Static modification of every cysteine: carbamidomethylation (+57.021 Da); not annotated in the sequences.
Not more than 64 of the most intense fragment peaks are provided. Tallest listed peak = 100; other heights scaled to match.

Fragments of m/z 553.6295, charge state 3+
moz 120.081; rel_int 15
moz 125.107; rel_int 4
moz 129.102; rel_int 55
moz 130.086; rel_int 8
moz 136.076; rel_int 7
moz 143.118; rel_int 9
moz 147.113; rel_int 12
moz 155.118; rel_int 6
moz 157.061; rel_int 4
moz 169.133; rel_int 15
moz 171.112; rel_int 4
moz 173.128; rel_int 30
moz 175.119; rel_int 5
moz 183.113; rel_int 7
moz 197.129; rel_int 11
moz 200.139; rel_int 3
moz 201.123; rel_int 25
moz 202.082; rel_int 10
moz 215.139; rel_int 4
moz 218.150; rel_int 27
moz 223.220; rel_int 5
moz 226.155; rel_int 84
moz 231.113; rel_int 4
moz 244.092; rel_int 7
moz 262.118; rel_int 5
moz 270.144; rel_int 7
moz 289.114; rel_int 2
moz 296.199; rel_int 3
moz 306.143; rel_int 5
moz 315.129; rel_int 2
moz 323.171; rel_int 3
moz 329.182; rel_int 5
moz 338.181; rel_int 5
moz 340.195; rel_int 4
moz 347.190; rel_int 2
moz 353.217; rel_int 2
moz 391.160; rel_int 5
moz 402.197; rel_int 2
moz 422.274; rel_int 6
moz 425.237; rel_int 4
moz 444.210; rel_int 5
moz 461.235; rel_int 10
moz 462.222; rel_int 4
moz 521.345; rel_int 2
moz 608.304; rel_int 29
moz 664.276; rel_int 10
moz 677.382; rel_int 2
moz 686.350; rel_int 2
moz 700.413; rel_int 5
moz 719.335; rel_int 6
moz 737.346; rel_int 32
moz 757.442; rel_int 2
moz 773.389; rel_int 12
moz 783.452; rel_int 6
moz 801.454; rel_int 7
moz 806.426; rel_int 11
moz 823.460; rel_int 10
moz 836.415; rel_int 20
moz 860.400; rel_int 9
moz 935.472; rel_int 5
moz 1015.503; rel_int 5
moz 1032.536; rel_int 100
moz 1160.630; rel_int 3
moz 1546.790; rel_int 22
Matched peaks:
  147.11 y1 +K
  218.15 y2 +A
  347.19 y3 +E
  461.24 y4 +N
  608.30 y5 +F
  737.35 y6 +E
  836.42 y7 +V
  935.47 y8 +V
  1032.54 y9 +P
  1160.63 y10 +K
  201.12 b2 +LS
  402.20 b4 +SN
  823.46 b8
  129.10 y1-H2O
  130.09 y1-NH3
  200.14 y2-H2O
  329.18 y3-H2O
  444.21 y4-NH3
  719.34 y6-H2O
  1015.50 y9-NH3
  183.11 b2-H2O
  270.14 b3-H2O
  173.13 a2
  169.13 int. PV-CO
  197.13 int. PV
  202.08 int. SN
  226.16 int. PK
  244.09 int. NE
  262.12 int. FN
  289.11 int. SSN
  296.20 int. PVV
  315.13 int. NEA
  340.20 int. NPK
  391.16 int. EFN
  422.27 int. PKPV
  425.24 int. PVVE
  521.35 int. PKPVV
  686.35 int. PVVEFN
  120.08 Imm-F
Candidate: LSSNPKPVVEFNEAK (very high)
Modifications: none | Calculated mass: 1657.8675 Da | Matched intensity: 79% | Bond coverage: 12 of 14 | Precursor neutral mass: 1657.867 Da

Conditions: The origin of the sample is Verticillium dahliae JR2. Experimental condition: strain: JR2; material: mycelium; medium: simulated xylem medium; time: 2 days; extract: GFP pull-down eluate. Proteolysis was carried out with trypsin. Spectra from Q Exactive HF. Processing: isotope clusters collapsed and converted to charge 1; other peaks left as measured.